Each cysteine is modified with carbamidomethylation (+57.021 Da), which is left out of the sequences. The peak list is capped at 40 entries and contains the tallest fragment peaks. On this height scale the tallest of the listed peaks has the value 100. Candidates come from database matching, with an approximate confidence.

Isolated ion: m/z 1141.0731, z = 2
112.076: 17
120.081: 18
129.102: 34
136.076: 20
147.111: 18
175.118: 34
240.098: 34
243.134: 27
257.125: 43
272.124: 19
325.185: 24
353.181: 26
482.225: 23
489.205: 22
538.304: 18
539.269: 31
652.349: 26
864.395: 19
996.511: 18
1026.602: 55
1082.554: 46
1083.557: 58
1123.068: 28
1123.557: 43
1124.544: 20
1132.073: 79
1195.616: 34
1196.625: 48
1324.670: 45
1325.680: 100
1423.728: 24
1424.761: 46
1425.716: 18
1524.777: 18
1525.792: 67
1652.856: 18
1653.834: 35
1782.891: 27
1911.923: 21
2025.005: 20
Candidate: QQLEEQ(deam)TVELSTEVQSLYR
Estimated confidence: moderate
Could also be: QQLEEQTVELSTEVQSLYR with an M+1 precursor (very weak)
The extra dalton could be deamidation or an isotope peak.
Protein match: DNA repair protein RAD50 (RAD50, Q92878); Species: Homo sapiens
Peak annotations for the first candidate: immonium Y (136.076) | y1 (175.118) | b2-NH3 (240.098) | int LE (243.134) | b2 (257.125) | b3-NH3 (353.181) | b4-NH3 (482.225) | y4 (538.304) | y9 (1082.554) | y9 iso1 (1083.557) | precursor-H2O 2+ (1132.073) | y10 (1195.616) | y10 iso1 (1196.625) | y11 (1324.670) | y12 (1423.728) | y13 (1524.777) | y14 (1653.834) | y15 (1782.891) | y16 (1911.923) | y17 (2025.005)

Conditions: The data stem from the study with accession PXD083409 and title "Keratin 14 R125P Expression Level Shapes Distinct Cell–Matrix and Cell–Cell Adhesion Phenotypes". The sample was taken from Homo sapiens. Proteolytic enzyme: trypsin. Acquired on Q Exactive HF.